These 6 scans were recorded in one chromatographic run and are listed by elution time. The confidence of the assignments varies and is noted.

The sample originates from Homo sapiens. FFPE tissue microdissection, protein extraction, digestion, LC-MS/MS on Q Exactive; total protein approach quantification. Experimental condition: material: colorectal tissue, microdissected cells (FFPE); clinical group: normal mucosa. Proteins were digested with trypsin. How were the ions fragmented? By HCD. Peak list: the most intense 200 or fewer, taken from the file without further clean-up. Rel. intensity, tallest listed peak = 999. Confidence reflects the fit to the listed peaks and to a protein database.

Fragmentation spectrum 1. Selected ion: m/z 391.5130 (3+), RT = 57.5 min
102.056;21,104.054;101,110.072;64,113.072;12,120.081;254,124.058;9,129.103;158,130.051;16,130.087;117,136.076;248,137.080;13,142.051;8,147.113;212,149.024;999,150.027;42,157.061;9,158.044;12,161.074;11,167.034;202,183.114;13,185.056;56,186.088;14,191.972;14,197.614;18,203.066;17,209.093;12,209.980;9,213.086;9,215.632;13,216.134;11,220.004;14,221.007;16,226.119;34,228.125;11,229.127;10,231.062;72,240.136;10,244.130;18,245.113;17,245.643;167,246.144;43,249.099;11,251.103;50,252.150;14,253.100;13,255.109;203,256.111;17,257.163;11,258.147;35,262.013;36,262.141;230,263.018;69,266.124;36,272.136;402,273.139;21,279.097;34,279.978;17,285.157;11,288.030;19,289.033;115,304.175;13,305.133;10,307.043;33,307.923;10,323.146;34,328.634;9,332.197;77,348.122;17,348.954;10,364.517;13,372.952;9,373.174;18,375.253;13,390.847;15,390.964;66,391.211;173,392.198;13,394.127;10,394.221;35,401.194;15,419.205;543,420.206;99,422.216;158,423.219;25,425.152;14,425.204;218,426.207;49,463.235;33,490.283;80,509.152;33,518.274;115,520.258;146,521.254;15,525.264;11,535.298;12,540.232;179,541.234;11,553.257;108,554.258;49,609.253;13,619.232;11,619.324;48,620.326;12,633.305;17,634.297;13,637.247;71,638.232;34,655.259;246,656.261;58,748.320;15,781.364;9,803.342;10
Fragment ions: 147.113 [y1]; 262.141 [y2]; 425.204 [y3]; 540.232 [y4]; 655.259 [y5]; 272.136 [b2]; 419.205 [b3]; 518.274 [b4]; 633.305 [b5]; 129.103 [y1-H2O]; 130.087 [y1-NH3]; 244.130 [y2-H2O]; 245.113 [y2-NH3]; 637.247 [y5-H2O]; 638.232 [y5-NH3]; 255.109 [b2-NH3]; 401.194 [b3-H2O]; 490.283 [a4]; 203.066 [internal N[Deamidated]D-CO]; 231.062 [internal N[Deamidated]D]; 251.103 [internal DY-CO]; 279.097 [internal DY]; 304.175 [internal RF]; 394.127 [internal N[Deamidated]DY]; 509.152 [internal N[Deamidated]DYD]; 120.081 [F immonium]; 136.076 [Y immonium]; 137.080 [Y immonium 13C]; 256.111 [b2-NH3 13C]; 273.139 [b2 13C]; 420.206 [b3 13C]; 426.207 [y3 13C]; 541.234 [y4 13C]; 656.261 [y5 13C]
Potential peptides:
1) DRFVN[Deamidated]DYDK [99%]
Intensity explained: 52%

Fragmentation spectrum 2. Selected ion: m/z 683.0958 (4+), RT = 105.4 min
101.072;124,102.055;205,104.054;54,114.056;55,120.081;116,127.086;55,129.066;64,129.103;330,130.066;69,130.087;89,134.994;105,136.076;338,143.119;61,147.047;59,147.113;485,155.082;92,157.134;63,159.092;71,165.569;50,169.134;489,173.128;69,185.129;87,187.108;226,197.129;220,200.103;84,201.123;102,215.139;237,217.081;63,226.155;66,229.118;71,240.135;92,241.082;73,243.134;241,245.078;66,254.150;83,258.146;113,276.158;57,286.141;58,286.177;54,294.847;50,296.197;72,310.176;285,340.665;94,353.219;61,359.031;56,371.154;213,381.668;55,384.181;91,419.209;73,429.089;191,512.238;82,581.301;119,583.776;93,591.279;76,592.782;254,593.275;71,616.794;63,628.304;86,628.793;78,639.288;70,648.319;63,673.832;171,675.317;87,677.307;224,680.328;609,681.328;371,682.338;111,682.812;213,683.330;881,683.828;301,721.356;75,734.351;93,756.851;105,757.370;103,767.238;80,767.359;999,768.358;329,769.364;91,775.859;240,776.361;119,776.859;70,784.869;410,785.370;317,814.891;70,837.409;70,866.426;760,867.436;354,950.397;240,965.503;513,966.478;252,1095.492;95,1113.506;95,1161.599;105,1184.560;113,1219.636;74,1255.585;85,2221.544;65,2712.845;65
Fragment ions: 147.113 [y1]; 310.176 [y2]; 512.238 [y4]; 680.328 [y6]; 340.665 [y6(2+)]; 767.359 [y7]; 384.181 [y7(2+)]; 866.426 [y8]; 965.503 [y9]; 1161.599 [y11]; 581.301 [y11(2+)]; 243.134 [b2]; 1113.506 [b9]; 1184.560 [b10]; 592.782 [b10(2+)]; 1255.585 [b11]; 628.304 [b11(2+)]; 784.869 [b14(2+)]; 129.103 [y1-H2O]; 130.087 [y1-NH3]; 837.409 [b7-H2O]; 419.209 [b7-H2O(2+)]; 966.478 [b8-H2O]; 1095.492 [b9-H2O]; 583.776 [b10-H2O(2+)]; 775.859 [b14-H2O(2+)]; 102.055 [a1]; 215.139 [a2]; 286.177 [a3]; 127.086 [internal GP-CO]; 155.082 [internal GP]; 157.134 [internal LA-CO]; 169.134 [internal PV-CO]; 185.129 [internal LA]; 187.108 [internal VS]; 197.129 [internal PV]; 200.103 [internal AQ]; 254.150 [internal GPV]; 296.197 [internal PVV]; 353.219 [internal GPVV]; 371.154 [internal PASD]; 101.072 [Q immonium]; 136.076 [Y immonium]; 681.328 [y6 13C]; 682.338 [y6 13C2]; 768.358 [y7 13C]; 769.364 [y7 13C2]; 776.361 [b14-H2O(2+) 13C]; 776.859 [b14-H2O(2+) 13C2]; 785.370 [b14(2+) 13C]; 867.436 [y8 13C]
Potential peptides:
1) ELAQRQEEEAAQQGPVVVSPASDYK [99%]
Intensity explained: 68%

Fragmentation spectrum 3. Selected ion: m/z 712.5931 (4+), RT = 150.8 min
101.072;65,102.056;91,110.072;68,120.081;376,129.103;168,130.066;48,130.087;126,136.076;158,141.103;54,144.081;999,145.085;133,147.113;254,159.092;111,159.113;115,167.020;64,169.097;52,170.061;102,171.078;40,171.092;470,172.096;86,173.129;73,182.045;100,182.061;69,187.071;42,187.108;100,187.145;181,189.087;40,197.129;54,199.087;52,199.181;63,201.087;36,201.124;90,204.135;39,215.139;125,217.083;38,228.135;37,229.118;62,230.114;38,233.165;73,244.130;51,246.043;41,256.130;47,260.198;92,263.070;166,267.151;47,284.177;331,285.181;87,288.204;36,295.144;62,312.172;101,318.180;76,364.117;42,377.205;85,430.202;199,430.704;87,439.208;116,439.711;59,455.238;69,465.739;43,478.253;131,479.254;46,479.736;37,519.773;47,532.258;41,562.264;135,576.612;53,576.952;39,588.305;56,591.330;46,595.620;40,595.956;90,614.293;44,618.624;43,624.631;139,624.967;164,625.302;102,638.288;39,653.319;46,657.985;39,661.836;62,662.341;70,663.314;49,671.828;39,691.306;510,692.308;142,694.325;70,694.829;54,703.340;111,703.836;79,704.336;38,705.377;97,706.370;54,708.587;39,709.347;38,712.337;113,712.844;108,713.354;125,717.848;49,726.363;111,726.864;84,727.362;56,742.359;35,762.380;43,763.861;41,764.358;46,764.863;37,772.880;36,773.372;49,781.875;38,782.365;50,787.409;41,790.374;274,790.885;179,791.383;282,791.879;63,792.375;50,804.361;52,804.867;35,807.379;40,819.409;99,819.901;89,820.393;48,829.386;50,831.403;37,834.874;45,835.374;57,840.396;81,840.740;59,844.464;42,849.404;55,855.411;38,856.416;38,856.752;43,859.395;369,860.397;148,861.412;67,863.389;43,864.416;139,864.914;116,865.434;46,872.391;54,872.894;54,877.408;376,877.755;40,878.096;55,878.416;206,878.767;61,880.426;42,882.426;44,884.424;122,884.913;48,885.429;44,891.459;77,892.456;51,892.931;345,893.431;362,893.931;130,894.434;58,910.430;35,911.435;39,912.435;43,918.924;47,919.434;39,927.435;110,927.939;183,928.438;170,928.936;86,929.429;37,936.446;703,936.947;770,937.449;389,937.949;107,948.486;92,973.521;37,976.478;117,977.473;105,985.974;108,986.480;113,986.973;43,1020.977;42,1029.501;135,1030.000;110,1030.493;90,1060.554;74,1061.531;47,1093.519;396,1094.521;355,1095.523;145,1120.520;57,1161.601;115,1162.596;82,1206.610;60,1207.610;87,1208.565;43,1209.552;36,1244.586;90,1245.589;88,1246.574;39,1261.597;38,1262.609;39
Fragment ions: 147.113 [y1]; 204.135 [y2]; 318.180 [y3]; 455.238 [y4]; 519.773 [y9(2+)]; 588.305 [y10(2+)]; 661.836 [y11(2+)]; 726.363 [y12(2+)]; 864.416 [y14(2+)]; 576.612 [y14(3+)]; 892.931 [y15(2+)]; 595.620 [y15(3+)]; 936.446 [y16(2+)]; 624.631 [y16(3+)]; 985.974 [y17(2+)]; 1029.501 [y18(2+)]; 562.264 [b4]; 691.306 [b5]; 790.374 [b6]; 877.408 [b7]; 439.208 [b7(2+)]; 976.478 [b8]; 532.258 [b9(2+)]; 1120.520 [b10]; 129.103 [y1-H2O]; 130.087 [y1-NH3]; 187.108 [y2-NH3]; 694.325 [y6-H2O]; 653.319 [y11-NH3(2+)]; 717.848 [y12-NH3(2+)]; 781.875 [y13-H2O(2+)]; 782.365 [y13-NH3(2+)]; 855.411 [y14-H2O(2+)]; 884.424 [y15-NH3(2+)]; 927.435 [y16-H2O(2+)]; 927.939 [y16-NH3(2+)]; 1020.977 [y18-NH3(2+)]; 859.395 [b7-H2O]; 430.202 [b7-H2O(2+)]; 479.736 [b8-H2O(2+)]; 663.314 [a5]; 762.380 [a6]; 948.486 [a8]; 201.124 [internal EV-CO]; 229.118 [internal EV]; 244.130 [internal VSG]; 101.072 [Q immonium]; 102.056 [E immonium]; 110.072 [H immonium]; 120.081 [F immonium]; 136.076 [Y immonium]; 430.704 [b7-H2O(2+) 13C]; 439.711 [b7(2+) 13C]; 624.967 [y16(3+) 13C]; 625.302 [y16(3+) 13C2]; 662.341 [y11(2+) 13C]; 692.308 [b5 13C]; 726.864 [y12(2+) 13C]; 727.362 [y12(2+) 13C2]; 860.397 [b7-H2O 13C]; 864.914 [y14(2+) 13C]; 878.416 [b7 13C]; 893.431 [y15(2+) 13C]; 893.931 [y15(2+) 13C2]; 894.434 [y15(2+) 13C3]; 928.438 [y16-NH3(2+) 13C]; 928.936 [y16-NH3(2+) 13C2]; 936.947 [y16(2+) 13C]; 937.449 [y16(2+) 13C2]; 937.949 [y16(2+) 13C3]; 977.473 [b8 13C]; 986.480 [y17(2+) 13C]; 986.973 [y17(2+) 13C2]; 1030.000 [y18(2+) 13C]; 1030.493 [y18(2+) 13C2]
Potential peptides:
1) [Acetyl]-ARYEEVSVSGFEEFHRAVEQHNGK [99%]
Intensity explained: 51%

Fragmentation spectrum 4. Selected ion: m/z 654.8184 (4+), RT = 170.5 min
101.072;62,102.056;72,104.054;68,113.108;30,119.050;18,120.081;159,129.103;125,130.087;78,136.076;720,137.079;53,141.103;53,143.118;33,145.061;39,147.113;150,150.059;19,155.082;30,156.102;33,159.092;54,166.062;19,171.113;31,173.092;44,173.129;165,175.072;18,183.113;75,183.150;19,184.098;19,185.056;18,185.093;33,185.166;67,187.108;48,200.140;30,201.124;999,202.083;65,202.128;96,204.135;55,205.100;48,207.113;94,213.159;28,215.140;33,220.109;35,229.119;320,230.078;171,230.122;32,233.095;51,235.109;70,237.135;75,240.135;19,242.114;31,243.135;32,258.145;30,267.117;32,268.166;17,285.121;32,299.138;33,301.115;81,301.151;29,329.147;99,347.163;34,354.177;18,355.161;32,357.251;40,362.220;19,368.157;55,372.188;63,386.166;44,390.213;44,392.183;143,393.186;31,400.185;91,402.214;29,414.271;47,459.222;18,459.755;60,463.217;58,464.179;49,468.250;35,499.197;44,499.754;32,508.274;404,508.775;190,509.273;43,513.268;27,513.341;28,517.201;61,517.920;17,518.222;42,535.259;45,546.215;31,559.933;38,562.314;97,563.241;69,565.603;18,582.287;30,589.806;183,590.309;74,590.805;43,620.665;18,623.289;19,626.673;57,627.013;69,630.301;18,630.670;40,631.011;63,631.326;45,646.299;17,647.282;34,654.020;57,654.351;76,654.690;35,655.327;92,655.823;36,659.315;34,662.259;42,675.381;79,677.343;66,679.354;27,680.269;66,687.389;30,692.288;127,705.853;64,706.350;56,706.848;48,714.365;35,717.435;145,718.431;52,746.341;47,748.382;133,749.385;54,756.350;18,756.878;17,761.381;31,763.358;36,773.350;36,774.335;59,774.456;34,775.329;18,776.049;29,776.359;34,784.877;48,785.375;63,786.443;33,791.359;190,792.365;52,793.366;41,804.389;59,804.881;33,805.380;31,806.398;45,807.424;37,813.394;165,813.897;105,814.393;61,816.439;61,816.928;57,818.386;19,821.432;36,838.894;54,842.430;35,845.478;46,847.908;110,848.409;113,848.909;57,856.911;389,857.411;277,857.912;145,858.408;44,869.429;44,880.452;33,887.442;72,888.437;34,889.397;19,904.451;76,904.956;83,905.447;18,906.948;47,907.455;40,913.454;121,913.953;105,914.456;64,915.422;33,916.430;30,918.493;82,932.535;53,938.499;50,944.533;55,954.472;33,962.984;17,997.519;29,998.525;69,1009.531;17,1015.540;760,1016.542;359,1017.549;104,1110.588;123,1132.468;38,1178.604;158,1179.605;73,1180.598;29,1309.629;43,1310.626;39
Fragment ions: 147.113 [y1]; 562.314 [y4]; 677.343 [y5]; 748.382 [y6]; 918.493 [y8]; 1015.540 [y9]; 508.274 [y9(2+)]; 1178.604 [y10]; 589.806 [y10(2+)]; 705.853 [y12(2+)]; 784.877 [y14(2+)]; 813.394 [y15(2+)]; 856.911 [y16(2+)]; 913.454 [y17(2+)]; 962.984 [y18(2+)]; 229.119 [b2]; 392.183 [b3]; 463.217 [b4]; 692.288 [b6]; 791.359 [b7]; 904.451 [b8]; 129.103 [y1-H2O]; 130.087 [y1-NH3]; 258.145 [y2-NH3]; 997.519 [y9-H2O]; 804.389 [y15-H2O(2+)]; 847.908 [y16-H2O(2+)]; 954.472 [y18-NH3(2+)]; 773.350 [b7-H2O]; 774.335 [b7-NH3]; 201.124 [a2]; 143.118 [internal GI-CO]; 145.061 [internal SG]; 155.082 [internal PG]; 171.113 [internal GI]; 185.166 [internal VL-CO]; 202.083 [internal SGG]; 205.100 [internal TM-CO]; 207.113 [internal YA-CO]; 213.159 [internal VL]; 230.078 [internal N[Deamidated]N]; 233.095 [internal TM]; 235.109 [internal YA]; 268.166 [internal PGI]; 301.115 [internal AN[Deamidated]N]; 329.147 [internal N[Deamidated]NV]; 400.185 [internal AN[Deamidated]NV]; 464.179 [internal YAN[Deamidated]N]; 101.072 [Q immonium]; 104.054 [M immonium]; 136.076 [Y immonium]; 137.079 [Y immonium 13C]; 202.128 [a2 13C]; 230.122 [b2 13C]; 393.186 [b3 13C]; 508.775 [y9(2+) 13C]; 509.273 [y9(2+) 13C2]; 590.309 [y10(2+) 13C]; 706.350 [y12(2+) 13C]; 706.848 [y12(2+) 13C2]; 749.385 [y6 13C]; 785.375 [y14(2+) 13C]; 792.365 [b7 13C]; 793.366 [b7 13C2]; 813.897 [y15(2+) 13C]; 814.393 [y15(2+) 13C2]; 848.409 [y16-H2O(2+) 13C]; 848.909 [y16-H2O(2+) 13C2]; 857.411 [y16(2+) 13C]; 857.912 [y16(2+) 13C2]; 858.408 [y16(2+) 13C3]; 905.447 [b8 13C]; 913.953 [y17(2+) 13C]; 914.456 [y17(2+) 13C2]; 1016.542 [y9 13C]; 1017.549 [y9 13C2]; 1179.605 [y10 13C]
Potential peptides:
1) DLYAN[Deamidated]NVLSGGTTMYPGIADRMQK [55%]
2) DLYANN[Deamidated]VLSGGTTMYPGIADRMQK [40%]

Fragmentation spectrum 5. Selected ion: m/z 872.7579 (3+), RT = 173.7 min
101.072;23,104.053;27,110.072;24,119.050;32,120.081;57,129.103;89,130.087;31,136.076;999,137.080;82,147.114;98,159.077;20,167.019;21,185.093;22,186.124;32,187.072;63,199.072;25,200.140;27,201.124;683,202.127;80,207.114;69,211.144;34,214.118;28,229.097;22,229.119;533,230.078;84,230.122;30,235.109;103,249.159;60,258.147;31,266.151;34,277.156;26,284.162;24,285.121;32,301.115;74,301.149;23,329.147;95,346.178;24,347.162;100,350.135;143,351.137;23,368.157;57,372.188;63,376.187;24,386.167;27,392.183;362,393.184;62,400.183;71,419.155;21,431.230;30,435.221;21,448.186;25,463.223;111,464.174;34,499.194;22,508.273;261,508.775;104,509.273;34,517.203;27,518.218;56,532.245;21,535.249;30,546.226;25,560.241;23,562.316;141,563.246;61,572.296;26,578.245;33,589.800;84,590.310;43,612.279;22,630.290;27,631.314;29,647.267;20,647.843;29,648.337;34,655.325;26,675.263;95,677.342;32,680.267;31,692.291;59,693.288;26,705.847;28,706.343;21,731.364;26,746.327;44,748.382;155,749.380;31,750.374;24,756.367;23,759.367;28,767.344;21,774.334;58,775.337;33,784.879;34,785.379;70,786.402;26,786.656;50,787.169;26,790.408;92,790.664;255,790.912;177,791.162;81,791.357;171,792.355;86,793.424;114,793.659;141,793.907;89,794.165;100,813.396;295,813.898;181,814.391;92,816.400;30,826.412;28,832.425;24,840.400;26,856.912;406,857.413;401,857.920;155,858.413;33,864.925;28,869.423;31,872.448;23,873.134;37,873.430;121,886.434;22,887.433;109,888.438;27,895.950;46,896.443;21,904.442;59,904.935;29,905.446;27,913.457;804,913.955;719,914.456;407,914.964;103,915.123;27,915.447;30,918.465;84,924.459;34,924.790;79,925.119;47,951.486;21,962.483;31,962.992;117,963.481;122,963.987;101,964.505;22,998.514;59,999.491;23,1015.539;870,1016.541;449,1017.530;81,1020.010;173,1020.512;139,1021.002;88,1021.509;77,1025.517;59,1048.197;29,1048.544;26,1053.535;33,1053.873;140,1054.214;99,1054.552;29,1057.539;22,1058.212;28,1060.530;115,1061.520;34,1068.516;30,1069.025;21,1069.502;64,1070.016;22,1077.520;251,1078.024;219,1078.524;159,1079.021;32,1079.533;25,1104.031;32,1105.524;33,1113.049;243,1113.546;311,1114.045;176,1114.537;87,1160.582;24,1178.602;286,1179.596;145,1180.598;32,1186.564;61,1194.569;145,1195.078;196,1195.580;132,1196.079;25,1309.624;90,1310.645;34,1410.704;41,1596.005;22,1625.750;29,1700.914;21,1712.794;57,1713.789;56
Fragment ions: 147.114 [y1]; 562.316 [y4]; 677.342 [y5]; 748.382 [y6]; 431.230 [y7(2+)]; 1015.539 [y9]; 508.273 [y9(2+)]; 1178.602 [y10]; 589.800 [y10(2+)]; 1309.624 [y11]; 655.325 [y11(2+)]; 1410.704 [y12]; 705.847 [y12(2+)]; 756.367 [y13(2+)]; 784.879 [y14(2+)]; 1625.750 [y15]; 813.396 [y15(2+)]; 1712.794 [y16]; 856.912 [y16(2+)]; 913.457 [y17(2+)]; 962.992 [y18(2+)]; 1020.010 [y19(2+)]; 1077.520 [y20(2+)]; 1113.049 [y21(2+)]; 1194.569 [y22(2+)]; 229.119 [b2]; 392.183 [b3]; 463.223 [b4]; 578.245 [b5]; 692.291 [b6]; 791.357 [b7]; 904.442 [b8]; 1105.524 [b11]; 129.103 [y1-H2O]; 130.087 [y1-NH3]; 258.147 [y2-NH3]; 731.364 [y6-NH3]; 998.514 [y9-NH3]; 1160.582 [y10-H2O]; 1068.516 [y20-H2O(2+)]; 1104.031 [y21-H2O(2+)]; 560.241 [b5-H2O]; 675.263 [b6-NH3]; 774.334 [b7-NH3]; 886.434 [b8-H2O]; 887.433 [b8-NH3]; 201.124 [a2]; 159.077 [internal GT]; 186.124 [internal NV-CO]; 187.072 [internal AN[Deamidated]]; 207.114 [internal YA-CO]; 214.118 [internal NV]; 230.078 [internal N[Deamidated]N]; 235.109 [internal YA]; 249.159 [internal LY-CO]; 277.156 [internal LY]; 301.115 [internal AN[Deamidated]N]; 329.147 [internal N[Deamidated]NV]; 350.135 [internal YAN[Deamidated]]; 400.183 [internal AN[Deamidated]NV]; 101.072 [Q immonium]; 104.053 [M immonium]; 136.076 [Y immonium]; 137.080 [Y immonium 13C]; 202.127 [a2 13C]; 230.122 [b2 13C]; 351.137 [internal YAN[Deamidated] 13C]; 393.184 [b3 13C]; 508.775 [y9(2+) 13C]; 509.273 [y9(2+) 13C2]; 693.288 [b6 13C]; 706.343 [y12(2+) 13C]; 749.380 [y6 13C]; 775.337 [b7-NH3 13C]; 792.355 [b7 13C]; 813.898 [y15(2+) 13C]; 857.413 [y16(2+) 13C]; 857.920 [y16(2+) 13C2]; 888.438 [b8-NH3 13C]; 905.446 [b8 13C]; 913.955 [y17(2+) 13C]; 914.456 [y17(2+) 13C2]; 914.964 [y17(2+) 13C3]; 1016.541 [y9 13C]; 1020.512 [y19(2+) 13C]; 1069.025 [y20-H2O(2+) 13C]; 1078.024 [y20(2+) 13C]; 1078.524 [y20(2+) 13C2]; 1079.021 [y20(2+) 13C3]; 1113.546 [y21(2+) 13C]; 1114.045 [y21(2+) 13C2]; 1114.537 [y21(2+) 13C3]; 1179.596 [y10 13C]; 1180.598 [y10 13C2]; 1195.078 [y22(2+) 13C]; 1195.580 [y22(2+) 13C2]; 1196.079 [y22(2+) 13C3]; 1713.789 [y16 13C]
Potential peptides:
1) DLYAN[Deamidated]NVLSGGTTMYPGIADRMQK [99%]
Intensity explained: 74%

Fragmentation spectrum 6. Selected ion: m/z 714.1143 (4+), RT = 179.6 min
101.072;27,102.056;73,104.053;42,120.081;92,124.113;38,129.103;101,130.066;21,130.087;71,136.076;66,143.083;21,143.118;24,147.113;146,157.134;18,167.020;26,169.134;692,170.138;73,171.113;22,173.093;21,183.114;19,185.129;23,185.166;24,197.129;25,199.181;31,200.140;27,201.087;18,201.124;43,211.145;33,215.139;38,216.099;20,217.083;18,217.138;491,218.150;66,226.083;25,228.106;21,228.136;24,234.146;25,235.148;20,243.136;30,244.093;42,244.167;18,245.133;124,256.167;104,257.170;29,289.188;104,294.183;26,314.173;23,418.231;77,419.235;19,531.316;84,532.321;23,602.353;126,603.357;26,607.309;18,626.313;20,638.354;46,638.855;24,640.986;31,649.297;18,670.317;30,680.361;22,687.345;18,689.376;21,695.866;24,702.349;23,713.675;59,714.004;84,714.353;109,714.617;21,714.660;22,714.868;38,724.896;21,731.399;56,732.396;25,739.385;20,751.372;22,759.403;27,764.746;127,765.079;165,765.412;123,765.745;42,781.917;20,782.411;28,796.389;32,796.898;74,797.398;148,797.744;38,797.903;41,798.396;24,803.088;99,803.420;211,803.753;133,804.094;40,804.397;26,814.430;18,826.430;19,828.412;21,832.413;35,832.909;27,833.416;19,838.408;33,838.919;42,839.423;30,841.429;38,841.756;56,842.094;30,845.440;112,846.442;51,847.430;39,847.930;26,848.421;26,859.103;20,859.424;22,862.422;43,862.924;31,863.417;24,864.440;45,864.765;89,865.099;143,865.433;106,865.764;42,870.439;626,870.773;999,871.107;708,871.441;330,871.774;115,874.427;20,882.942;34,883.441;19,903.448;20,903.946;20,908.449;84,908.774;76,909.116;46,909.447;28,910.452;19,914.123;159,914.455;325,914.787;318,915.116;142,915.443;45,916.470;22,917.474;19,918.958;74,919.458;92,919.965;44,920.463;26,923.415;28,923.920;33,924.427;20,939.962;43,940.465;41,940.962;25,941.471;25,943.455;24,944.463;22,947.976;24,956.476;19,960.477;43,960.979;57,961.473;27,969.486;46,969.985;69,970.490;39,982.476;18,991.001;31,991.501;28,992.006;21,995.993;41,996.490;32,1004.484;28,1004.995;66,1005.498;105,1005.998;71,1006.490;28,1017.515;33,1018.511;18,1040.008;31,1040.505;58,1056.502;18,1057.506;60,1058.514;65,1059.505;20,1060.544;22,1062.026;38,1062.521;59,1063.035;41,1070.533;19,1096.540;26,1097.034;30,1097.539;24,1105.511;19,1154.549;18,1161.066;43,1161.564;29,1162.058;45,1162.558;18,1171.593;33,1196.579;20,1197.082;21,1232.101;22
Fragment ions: 147.113 [y1]; 218.150 [y2]; 289.188 [y3]; 418.231 [y4]; 531.316 [y5]; 602.353 [y6]; 731.399 [y7]; 845.440 [y8]; 916.470 [y9]; 1017.515 [y10]; 764.746 [y21(3+)]; 803.088 [y22(3+)]; 841.429 [y23(3+)]; 870.439 [y24(3+)]; 914.123 [y25(3+)]; 245.133 [b2]; 918.958 [b16(2+)]; 969.486 [b17(2+)]; 1004.995 [b18(2+)]; 1062.026 [b19(2+)]; 751.372 [b20(3+)]; 1162.058 [b21(2+)]; 129.103 [y1-H2O]; 130.087 [y1-NH3]; 200.140 [y2-H2O]; 201.124 [y2-NH3]; 828.412 [y8-NH3]; 960.477 [b17-H2O(2+)]; 960.979 [b17-NH3(2+)]; 995.993 [b18-H2O(2+)]; 217.138 [a2]; 143.083 [internal AA]; 143.118 [internal VA-CO]; 157.134 [internal AL-CO]; 171.113 [internal VA]; 173.093 [internal TA]; 185.129 [internal AL]; 201.087 [internal EA]; 215.139 [internal LE-CO]; 216.099 [internal NE-CO]; 217.083 [internal DT]; 226.083 [internal NE-H2O]; 228.136 [internal VQ]; 243.136 [internal LE]; 244.093 [internal NE]; 314.173 [internal EAL]; 101.072 [Q immonium]; 102.056 [E immonium]; 104.053 [M immonium]; 120.081 [F immonium]; 419.235 [y4 13C]; 532.321 [y5 13C]; 603.357 [y6 13C]; 732.396 [y7 13C]; 765.079 [y21(3+) 13C]; 765.412 [y21(3+) 13C2]; 765.745 [y21(3+) 13C3]; 803.420 [y22(3+) 13C]; 803.753 [y22(3+) 13C2]; 804.094 [y22(3+) 13C3]; 841.756 [y23(3+) 13C]; 842.094 [y23(3+) 13C2]; 846.442 [y8 13C]; 870.773 [y24(3+) 13C]; 871.107 [y24(3+) 13C2]; 871.441 [y24(3+) 13C3]; 914.455 [y25(3+) 13C]; 914.787 [y25(3+) 13C2]; 915.116 [y25(3+) 13C3]; 917.474 [y9 13C]; 919.458 [b16(2+) 13C]; 919.965 [b16(2+) 13C2]; 920.463 [b16(2+) 13C3]; 961.473 [b17-NH3(2+) 13C]; 969.985 [b17(2+) 13C]; 970.490 [b17(2+) 13C2]; 996.490 [b18-H2O(2+) 13C]; 1005.498 [b18(2+) 13C]; 1005.998 [b18(2+) 13C2]; 1018.511 [y10 13C]; 1062.521 [b19(2+) 13C]; 1162.558 [b21(2+) 13C]
Potential peptides:
1) LMSDN[Deamidated]GVRVQRFFVADTANEALEAAK [80%]
2) LMSDNGVRVQ[Deamidated]RFFVADTANEALEAAK [20%]